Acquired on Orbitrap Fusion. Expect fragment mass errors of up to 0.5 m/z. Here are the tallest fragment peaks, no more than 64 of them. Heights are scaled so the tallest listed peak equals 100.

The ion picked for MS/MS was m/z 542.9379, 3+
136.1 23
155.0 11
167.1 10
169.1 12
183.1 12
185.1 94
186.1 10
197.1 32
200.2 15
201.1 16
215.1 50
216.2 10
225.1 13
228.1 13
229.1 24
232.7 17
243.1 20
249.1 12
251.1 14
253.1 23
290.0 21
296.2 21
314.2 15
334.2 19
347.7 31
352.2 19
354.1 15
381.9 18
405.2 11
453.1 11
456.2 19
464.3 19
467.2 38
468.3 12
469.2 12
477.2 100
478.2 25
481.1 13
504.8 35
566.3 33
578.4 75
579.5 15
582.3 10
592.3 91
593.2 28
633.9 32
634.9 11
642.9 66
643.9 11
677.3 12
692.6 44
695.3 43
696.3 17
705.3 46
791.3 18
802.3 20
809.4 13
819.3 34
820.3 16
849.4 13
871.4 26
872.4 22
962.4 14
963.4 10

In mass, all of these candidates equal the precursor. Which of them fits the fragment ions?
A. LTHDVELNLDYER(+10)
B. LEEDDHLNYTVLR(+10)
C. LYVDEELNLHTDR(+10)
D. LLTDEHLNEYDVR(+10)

A, i.e. LTHDVELNLDYER(+10). Matching the b and y ions to the spectrum gives 12 for A, 3 for B, 2 for C and 4 for D.

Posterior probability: 0.99
Matched peaks: 136.1 imm Y | 167.1 y1-H2O | 185.1 y1 | 197.1 b2-H2O | 215.1 b2 | 296.2 y2-H2O | 314.2 y2 | 334.2 b3-H2O | 352.2 b3 | 467.2 b4 | 468.3 b4 iso1 | 477.2 y3 | 478.2 y3 iso1 | 566.3 b5 | 592.3 y4 | 593.2 y4 iso1 | 677.3 b6-H2O | 695.3 b6 | 696.3 b6 iso1 | 705.3 y5 | 802.3 y6-NH3 | 819.3 y6 | 820.3 y6 iso1